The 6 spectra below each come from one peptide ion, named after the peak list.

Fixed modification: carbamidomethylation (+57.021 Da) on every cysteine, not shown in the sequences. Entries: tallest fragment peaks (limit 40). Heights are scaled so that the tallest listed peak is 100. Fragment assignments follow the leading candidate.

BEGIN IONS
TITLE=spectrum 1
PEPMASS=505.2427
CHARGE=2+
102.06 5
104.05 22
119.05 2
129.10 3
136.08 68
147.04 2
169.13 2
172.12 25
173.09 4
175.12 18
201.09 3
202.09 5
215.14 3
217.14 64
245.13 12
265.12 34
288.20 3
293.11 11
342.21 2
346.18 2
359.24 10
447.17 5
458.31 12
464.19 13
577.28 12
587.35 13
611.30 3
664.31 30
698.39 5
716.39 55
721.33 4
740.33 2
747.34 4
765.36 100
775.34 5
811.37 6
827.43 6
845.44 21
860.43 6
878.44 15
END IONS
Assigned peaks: y1 175.12, y3 464.19, y4 577.28, y5 664.31, y6 765.36, y7 878.44, b2 245.13, b3 346.18, y3-NH3 447.17, y6-H2O 747.34, y7-H2O 860.43, a2 217.14, internal LT 215.14, Imm-E 102.06, Imm-M 104.05
ID: MLTSICER 0.99

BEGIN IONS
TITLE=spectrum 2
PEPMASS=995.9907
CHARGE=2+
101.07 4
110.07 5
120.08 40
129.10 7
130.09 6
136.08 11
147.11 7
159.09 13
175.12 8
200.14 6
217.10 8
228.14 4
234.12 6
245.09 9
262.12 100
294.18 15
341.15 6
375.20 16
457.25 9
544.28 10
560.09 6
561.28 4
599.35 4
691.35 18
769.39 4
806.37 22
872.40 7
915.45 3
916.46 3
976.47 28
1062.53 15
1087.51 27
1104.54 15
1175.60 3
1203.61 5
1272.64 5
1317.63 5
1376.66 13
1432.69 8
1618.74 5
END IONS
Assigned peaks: y1 175.12, y7 915.45, y8 1062.53, y9 1175.60, y11 1376.66, y10-NH3 1272.64, Imm-F 120.08, Imm-Y 136.08, y7 M+1 916.46
ID: VDADTLSNLFFSETYLR 0.90

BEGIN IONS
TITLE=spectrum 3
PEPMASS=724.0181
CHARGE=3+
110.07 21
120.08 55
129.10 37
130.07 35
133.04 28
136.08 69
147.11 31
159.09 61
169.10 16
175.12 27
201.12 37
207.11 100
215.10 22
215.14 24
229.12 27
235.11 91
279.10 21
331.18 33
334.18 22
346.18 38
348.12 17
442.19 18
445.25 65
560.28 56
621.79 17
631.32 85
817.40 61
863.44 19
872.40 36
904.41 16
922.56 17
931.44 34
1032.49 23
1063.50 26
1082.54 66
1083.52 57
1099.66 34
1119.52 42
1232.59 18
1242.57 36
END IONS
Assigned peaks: y1 147.11, y3(2+) 207.11, y8 872.40, y10 1082.54, y11 1242.57, y11(2+) 621.79, b2 215.10, y1-H2O 129.10, Imm-H 110.07, Imm-C(cam) 133.04
ID: VDLEALTSVCPIDAAMAHEK 0.90

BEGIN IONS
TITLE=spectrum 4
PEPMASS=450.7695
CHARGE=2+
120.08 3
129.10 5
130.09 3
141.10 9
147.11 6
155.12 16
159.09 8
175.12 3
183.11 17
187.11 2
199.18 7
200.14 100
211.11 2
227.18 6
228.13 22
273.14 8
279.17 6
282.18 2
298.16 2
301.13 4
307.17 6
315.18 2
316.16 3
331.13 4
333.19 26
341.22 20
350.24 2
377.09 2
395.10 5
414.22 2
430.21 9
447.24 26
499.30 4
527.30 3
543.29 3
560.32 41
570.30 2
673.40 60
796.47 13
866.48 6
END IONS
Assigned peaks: y1 147.11, y2 333.19, y3 447.24, y4 560.32, y5 673.40, b2 228.13, b3 341.22, y1-H2O 129.10, y1-NH3 130.09, y2-H2O 315.18, y2-NH3 316.16, y3-NH3 430.21, y4-NH3 543.29, b2-NH3 211.11, a2 200.14, internal II-CO 199.18, internal II 227.18, internal NW-CO 273.14, internal NW 301.13, internal LNW 414.22, internal ILNW 527.30, Imm-W 159.09
ID: NIILNWK 0.99

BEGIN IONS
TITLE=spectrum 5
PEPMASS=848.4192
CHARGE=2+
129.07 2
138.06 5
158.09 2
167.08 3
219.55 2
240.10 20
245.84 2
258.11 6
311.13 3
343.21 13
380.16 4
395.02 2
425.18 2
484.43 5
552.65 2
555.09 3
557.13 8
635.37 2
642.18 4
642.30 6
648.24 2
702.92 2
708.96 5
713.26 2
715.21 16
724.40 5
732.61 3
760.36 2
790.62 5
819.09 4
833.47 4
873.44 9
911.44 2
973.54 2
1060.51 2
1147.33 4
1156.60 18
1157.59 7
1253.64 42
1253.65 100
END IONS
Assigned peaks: y3 343.21, y7 760.36, y8 873.44, y11 1156.60, y12 1253.65, b2 258.11, y1-NH3 158.09, b2-H2O 240.10, b3-H2O 311.13, b4-H2O 425.18
ID: EQANPPSVLNTSDAPR 0.90

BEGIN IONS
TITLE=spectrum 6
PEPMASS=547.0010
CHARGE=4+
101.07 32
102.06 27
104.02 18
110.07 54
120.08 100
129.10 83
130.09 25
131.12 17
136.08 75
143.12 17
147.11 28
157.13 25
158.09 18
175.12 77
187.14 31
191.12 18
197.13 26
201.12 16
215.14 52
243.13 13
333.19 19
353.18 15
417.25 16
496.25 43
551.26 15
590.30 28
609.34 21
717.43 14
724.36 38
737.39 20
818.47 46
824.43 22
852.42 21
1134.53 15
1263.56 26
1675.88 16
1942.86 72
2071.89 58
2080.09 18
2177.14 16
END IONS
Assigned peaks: y1 175.12, y3 417.25, y9 1134.53, y10 1263.56, y16 1942.86, y17 2071.89, b2 243.13, y1-NH3 158.09, a2 215.14, Imm-E 102.06, Imm-F 120.08
ID: IEFSSSRDEGREEMDIER 0.90

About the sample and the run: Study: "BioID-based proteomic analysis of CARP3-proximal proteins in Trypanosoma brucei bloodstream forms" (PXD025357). Species sampled: Trypanosoma brucei. The proteins had been digested by trypsin. The instrument used was Q Exactive. Multiply charged fragments may be listed at their singly charged m/z, since the data were charge-deconvoluted.